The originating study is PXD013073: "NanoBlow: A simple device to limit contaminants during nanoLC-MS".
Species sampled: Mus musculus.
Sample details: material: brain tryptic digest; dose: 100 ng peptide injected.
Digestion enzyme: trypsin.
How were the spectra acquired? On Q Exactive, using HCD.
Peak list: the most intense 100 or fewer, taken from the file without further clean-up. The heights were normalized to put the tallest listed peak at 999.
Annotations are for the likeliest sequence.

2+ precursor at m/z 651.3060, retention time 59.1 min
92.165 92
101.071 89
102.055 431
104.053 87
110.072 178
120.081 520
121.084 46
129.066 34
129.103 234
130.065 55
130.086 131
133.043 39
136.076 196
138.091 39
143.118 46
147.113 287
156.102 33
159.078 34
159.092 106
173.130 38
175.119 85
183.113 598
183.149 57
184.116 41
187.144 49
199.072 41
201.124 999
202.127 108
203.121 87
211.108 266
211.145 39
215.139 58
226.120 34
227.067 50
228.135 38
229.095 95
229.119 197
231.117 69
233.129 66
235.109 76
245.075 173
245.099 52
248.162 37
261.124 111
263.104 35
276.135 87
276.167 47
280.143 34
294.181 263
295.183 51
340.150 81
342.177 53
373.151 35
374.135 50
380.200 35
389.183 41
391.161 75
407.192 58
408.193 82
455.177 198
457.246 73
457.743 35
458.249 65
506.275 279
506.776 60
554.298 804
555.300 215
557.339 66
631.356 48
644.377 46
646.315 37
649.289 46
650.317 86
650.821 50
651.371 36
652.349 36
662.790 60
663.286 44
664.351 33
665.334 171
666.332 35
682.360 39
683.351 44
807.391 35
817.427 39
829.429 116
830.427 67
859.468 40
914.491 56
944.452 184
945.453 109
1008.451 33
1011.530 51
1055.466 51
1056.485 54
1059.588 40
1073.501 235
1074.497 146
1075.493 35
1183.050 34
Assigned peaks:
  147.11 y1 +K
  294.18 y2 +F
  457.25 y3 +Y
  554.30 y4 +P
  682.36 y5 +Q
  829.43 y6 +F
  944.45 y7 +D
  1073.50 y8 +E
  229.12 b2 +EV
  129.10 y1-H2O
  130.09 y1-NH3
  665.33 y5-NH3
  1056.49 y8-NH3
  211.11 b2-H2O
  340.15 b3-H2O
  455.18 b4-H2O
  102.06 a1
  201.12 a2
  226.12 internal QP
  233.13 internal PY-CO
  235.11 internal DF-CO
  261.12 internal PY
  263.10 internal DF
  276.14 internal FQ
  389.18 internal QPY
  391.16 internal DFQ
  408.19 internal PYF
  101.07 imm Q
  120.08 imm F
  136.08 imm Y
  121.08 imm F iso1
  202.13 a2 iso1
  295.18 y2 iso1
  555.30 y4 iso1
  666.33 y5-NH3 iso1
  830.43 y6 iso1
  945.45 y7 iso1
  1074.50 y8 iso1
  1075.49 y8 iso2
Candidate: EVEDFQPYFK
How sure: near certain, 99%
Not ruled out: nothing close
PTMs: none
Molecular formula: C62H84N12O19
Backbone bonds with an ion: 8 of 9
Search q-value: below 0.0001
Protein's organism: Mus musculus
Residues whose order the peaks leave open: E1-V2